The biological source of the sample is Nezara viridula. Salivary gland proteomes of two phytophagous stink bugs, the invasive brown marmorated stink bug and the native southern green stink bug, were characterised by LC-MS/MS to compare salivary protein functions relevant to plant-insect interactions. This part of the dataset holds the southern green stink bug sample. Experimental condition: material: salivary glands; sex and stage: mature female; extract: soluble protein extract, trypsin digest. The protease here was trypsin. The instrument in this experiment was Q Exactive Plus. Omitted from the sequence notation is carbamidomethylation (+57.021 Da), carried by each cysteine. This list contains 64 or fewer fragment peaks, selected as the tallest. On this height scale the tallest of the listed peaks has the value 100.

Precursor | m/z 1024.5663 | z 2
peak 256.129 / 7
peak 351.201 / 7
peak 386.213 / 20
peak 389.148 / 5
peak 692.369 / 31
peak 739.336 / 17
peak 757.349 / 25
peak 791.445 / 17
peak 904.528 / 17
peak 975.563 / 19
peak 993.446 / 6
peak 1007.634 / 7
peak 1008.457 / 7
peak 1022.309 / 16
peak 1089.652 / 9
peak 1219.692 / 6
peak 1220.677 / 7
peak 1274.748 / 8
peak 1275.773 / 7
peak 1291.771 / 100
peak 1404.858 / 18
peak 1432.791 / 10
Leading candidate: SWDPASLPQLEVLLIRPN (possible, 60%)
Assignments:
256.129 PAS internal
386.213 y3
389.148 b3
739.336 b7-H2O
757.349 b7
1274.748 y11-NH3
1291.771 y11
1404.858 y12